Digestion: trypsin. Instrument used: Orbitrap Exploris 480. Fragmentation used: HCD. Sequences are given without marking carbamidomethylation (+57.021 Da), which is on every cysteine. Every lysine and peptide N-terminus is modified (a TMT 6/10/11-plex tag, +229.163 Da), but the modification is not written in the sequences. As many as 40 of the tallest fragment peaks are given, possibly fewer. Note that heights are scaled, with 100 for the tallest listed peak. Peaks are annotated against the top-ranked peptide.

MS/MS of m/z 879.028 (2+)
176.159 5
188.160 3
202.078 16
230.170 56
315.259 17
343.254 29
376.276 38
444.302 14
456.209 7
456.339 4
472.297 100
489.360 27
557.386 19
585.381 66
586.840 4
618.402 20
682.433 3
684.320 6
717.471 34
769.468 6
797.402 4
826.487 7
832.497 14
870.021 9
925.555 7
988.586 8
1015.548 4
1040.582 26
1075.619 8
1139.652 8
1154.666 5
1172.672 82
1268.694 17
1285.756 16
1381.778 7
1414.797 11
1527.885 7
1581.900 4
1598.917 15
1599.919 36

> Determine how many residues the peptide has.
Number of residues: 12.

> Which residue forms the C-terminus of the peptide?
K (lysine).

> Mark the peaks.
230.170 cleaved tag; 315.259 a1; 343.254 b1; 376.276 y1; 444.302 a2; 456.209 int. PSGVD; 472.297 b2; 489.360 y2; 557.386 a3; 585.381 b3; 586.840 y9 2+; 618.402 y3; 682.433 b4; 717.471 y4; 769.468 b5; 826.487 b6; 832.497 y5; 870.021 precursor-H2O 2+; 925.555 b7; 988.586 y7; 1040.582 b8; 1075.619 y8; 1139.652 b9; 1154.666 y9-H2O; 1172.672 y9; 1268.694 b10; 1285.756 y10; 1381.778 b11; 1414.797 y11

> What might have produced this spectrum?
LELPSGVDVEIK
Probability: 0.99